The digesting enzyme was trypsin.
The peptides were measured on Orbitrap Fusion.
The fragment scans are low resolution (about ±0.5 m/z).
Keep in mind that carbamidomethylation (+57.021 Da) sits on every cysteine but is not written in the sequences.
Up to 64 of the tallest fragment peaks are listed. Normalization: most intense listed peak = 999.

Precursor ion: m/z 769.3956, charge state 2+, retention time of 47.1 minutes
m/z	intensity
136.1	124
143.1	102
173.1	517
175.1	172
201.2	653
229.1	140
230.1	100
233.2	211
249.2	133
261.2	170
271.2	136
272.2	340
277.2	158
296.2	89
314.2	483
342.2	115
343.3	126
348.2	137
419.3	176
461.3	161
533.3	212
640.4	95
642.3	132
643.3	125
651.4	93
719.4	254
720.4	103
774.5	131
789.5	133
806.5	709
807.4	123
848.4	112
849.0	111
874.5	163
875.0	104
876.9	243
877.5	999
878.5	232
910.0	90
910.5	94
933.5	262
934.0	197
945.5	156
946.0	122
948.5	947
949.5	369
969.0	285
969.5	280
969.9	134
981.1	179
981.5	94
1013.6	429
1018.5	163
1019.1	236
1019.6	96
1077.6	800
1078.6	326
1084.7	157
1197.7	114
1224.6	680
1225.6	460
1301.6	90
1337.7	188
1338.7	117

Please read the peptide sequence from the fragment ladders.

The neutral mass calculated from the precursor m/z 769.3956 and charge 2+ is 1536.777 Da.

Series: y; read from: C-terminus; start: water plus a proton (19.018):
y1 175.1: +156.1 = R
y2 272.2: +97.1 = P
y3 419.3: +147.1 = F
y4 533.3: +114.0 = N
y5 719.4: +186.1 = W
y6 806.5: +87.1 = S
y7 877.5: +71.0 = A
y8 948.5: +71.0 = A
y9 1077.6: +129.1 = E
y10 1224.6: +147.0 = F
y11 1337.7: +113.1 = L/I
The last y ion falls 200.1 short of MH+, which corresponds to a gap consistent with A + E, or L/I + S, or T + V

b fragments, read from the N-terminus, starting with one proton (1.007):
b2 201.2: +200.2 = a gap consistent with A + E, or L/I + S, or T + V
b3 314.2: +113.0 = L/I
b4 461.3: +147.1 = F

These steps get as far as [200.2]LFEAASWNFPR, leaving the gaps open. I and L are not distinguished.

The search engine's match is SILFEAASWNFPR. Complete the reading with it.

200.2 Da is SI, whose residues add up to 200.116.
Total: 1536.773 Da calculated, 1536.777 Da from the precursor.

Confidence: very strong
Assigned peaks: 173.1 is a_2 | 175.1 is y_1 | 201.2 is b_2 | 272.2 is y_2 | 296.2 is b_3-H2O | 314.2 is b_3 | 419.3 is y_3 | 461.3 is b_4 | 533.3 is y_4 | 719.4 is y_5 | 720.4 is y_5 M+1 | 789.5 is y_6-NH3 | 806.5 is y_6 | 807.4 is y_6 M+1 | 877.5 is y_7 | 878.5 is y_7 M+1 | 948.5 is y_8 | 949.5 is y_8 M+1 | 1077.6 is y_9 | 1078.6 is y_9 M+1 | 1224.6 is y_10 | 1225.6 is y_10 M+1 | 1337.7 is y_11 | 1338.7 is y_11 M+1